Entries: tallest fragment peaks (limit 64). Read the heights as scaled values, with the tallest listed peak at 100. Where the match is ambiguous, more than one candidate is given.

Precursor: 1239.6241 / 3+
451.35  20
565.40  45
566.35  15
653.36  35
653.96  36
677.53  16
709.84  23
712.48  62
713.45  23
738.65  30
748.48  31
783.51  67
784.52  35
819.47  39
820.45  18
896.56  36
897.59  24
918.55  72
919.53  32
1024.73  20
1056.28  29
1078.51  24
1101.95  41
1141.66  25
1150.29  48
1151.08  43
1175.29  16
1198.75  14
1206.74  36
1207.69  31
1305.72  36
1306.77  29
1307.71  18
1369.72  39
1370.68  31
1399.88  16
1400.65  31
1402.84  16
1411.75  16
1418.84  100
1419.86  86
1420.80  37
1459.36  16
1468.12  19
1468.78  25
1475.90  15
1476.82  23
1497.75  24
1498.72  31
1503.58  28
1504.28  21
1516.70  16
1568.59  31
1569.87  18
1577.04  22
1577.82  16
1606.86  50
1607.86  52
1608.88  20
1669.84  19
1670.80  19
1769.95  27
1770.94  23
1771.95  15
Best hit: (+304.21)-STALAAVC(+57.02)QVIGMYDYTAQNDDELAFNK(+304.21), 99%
Modified residues: a TMTpro tag on the N-terminus, carbamidomethylation on C8 and a TMTpro tag on K28
Mass error: +3.9 ppm
Cleavages seen: 18 of 27
Protein match: Intersectin-1 (ITSN1, Q15811)
Organism: Homo sapiens
Observed mass: 3715.850 Da
Residues whose order the peaks leave open: S1-L4, Q9-V10, D15-Y16, T17-A18, N20-E23
Peak assignments:
- y1, 451.35
- y2, 565.40
- y3, 712.48
- y4, 783.51
- y5, 896.56
- y9, 1369.72
- y10, 1497.75
- y12, 1669.84
- y15^2, 1056.28
- y17^2, 1150.29
- b4, 677.53
- b5, 748.48
- b6, 819.47
- b7, 918.55
- b8, 1078.51
- b10, 1305.72
- b11, 1418.84
- b12, 1475.90
- b12^2, 738.65
- b13, 1606.86
- b14, 1769.95
- b16^2, 1024.73
- b24^2, 1468.12
- b25^2, 1503.58
- b26^2, 1577.04
- y18^2 or b9, 1206.74
- y2 M+1, 566.35
- y3 M+1, 713.45
- y4 M+1, 784.52
- b6 M+1, 820.45
- y5 M+1, 897.59
- b7 M+1, 919.53
- b10 M+1, 1306.77
- y9 M+1, 1370.68
- b11 M+1, 1419.86
- b13 M+1, 1607.86
- y12 M+1, 1670.80
- b14 M+1, 1770.94

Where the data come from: The sample was taken from Homo sapiens. The proteins underwent trypsin digestion. Precursors were fragmented using CID; instrument: Orbitrap Eclipse. Expect fragment mass errors of up to 0.5 m/z.